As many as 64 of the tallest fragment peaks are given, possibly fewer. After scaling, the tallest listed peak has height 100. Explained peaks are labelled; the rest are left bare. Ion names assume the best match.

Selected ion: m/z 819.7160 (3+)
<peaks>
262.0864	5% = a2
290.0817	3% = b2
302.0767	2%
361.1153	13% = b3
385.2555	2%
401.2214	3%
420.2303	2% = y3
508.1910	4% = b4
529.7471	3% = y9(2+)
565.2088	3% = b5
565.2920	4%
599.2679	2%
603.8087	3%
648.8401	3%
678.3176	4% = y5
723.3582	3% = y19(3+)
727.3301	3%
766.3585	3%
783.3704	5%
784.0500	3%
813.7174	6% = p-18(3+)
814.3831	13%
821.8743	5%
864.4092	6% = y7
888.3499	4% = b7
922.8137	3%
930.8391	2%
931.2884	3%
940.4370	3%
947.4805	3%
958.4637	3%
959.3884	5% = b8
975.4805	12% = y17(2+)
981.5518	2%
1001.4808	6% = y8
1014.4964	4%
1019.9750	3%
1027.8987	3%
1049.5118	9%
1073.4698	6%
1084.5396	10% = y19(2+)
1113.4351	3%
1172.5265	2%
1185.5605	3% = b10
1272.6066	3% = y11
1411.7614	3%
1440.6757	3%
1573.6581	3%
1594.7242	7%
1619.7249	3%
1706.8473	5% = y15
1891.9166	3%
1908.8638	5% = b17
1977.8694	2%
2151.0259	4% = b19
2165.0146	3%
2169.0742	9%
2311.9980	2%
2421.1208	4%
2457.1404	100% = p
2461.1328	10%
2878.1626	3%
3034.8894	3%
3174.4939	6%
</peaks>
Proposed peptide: C[Carbamidomethyl]EAFGWHAIIVDGHSVEELC[Carbamidomethyl]K
Confidence: high, 99%
Could also be: none
Calculated monoisotopic mass: 2456.1253 Da; Mass error: +0.4 ppm; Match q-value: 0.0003; Protein match: Transketolase (TKT, P29401); Protein positions: 206-226; Protein's organism: Homo sapiens; Precursor neutral mass: 2456.126 Da

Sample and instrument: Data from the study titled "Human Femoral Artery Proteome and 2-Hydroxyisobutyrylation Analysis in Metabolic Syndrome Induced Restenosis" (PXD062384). In terms of species, the sample is from Homo sapiens. Tissue ground in liquid nitrogen, lysed in Triton X-100 buffer with protease inhibitors, acetone precipitated, trypsin digested, reduced and alkylated, desalted on Strata X SPE; Khib peptide enrichment for the modification analysis; timsTOF Pro LC-MS/MS. The sample was digested using trypsin. Acquired on timsTOF Pro. Fragments with a clear isotope pattern were recalculated as singly charged ions.